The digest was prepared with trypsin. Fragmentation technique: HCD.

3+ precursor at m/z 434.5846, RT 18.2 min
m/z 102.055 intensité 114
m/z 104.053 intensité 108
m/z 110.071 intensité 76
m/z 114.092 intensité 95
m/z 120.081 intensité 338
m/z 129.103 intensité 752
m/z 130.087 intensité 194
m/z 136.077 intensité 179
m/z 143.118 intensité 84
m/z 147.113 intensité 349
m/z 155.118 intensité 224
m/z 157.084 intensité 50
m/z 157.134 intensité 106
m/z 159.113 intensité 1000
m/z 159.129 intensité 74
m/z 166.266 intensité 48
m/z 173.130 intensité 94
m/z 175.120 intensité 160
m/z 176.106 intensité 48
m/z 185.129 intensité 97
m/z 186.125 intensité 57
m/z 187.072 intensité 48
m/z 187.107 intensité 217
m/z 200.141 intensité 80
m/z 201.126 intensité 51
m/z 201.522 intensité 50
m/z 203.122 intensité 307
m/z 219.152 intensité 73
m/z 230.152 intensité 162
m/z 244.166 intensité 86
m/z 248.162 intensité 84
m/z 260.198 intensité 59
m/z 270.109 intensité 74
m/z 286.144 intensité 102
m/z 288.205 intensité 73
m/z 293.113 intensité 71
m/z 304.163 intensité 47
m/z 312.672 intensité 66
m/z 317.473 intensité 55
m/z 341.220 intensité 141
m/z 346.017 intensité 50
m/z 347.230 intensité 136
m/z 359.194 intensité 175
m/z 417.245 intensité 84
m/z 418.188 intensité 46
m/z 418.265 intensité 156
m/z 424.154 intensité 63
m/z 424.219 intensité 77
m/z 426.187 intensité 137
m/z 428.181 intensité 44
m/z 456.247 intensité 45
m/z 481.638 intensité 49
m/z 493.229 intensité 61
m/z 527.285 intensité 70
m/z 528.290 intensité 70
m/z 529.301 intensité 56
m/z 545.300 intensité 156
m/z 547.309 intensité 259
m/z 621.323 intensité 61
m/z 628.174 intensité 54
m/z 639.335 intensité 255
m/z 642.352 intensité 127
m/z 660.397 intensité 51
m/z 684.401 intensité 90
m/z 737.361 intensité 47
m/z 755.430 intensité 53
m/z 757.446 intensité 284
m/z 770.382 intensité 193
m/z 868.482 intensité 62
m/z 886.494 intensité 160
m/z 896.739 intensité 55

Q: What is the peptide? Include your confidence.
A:
  SVTKEPIEASIK (prob. 99%)

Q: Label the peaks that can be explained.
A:
147.113	y1
260.198	y2
347.230	y3
418.265	y4
547.309	y5
660.397	y6
757.446	y7
886.494	y8
187.107	b2
545.300	b5
642.352	b6
755.430	b7
129.103	y1-H2O
130.087	y1-NH3
201.126	y4-NH3++
529.301	y5-H2O
868.482	y8-H2O
527.285	b5-H2O
312.672	b6-H2O++
159.113	a2
359.194	int(TKE)
456.247	int(TKEP)
102.055	imm E

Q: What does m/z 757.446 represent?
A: m/z 757.446 corresponds to y7, i.e. the last 7 residues (PIEASIK), charge 1+.

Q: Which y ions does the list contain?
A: y1, y2, y3, y4, y5, y6, y7 and y8.

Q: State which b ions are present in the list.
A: b2, b5, b6 and b7.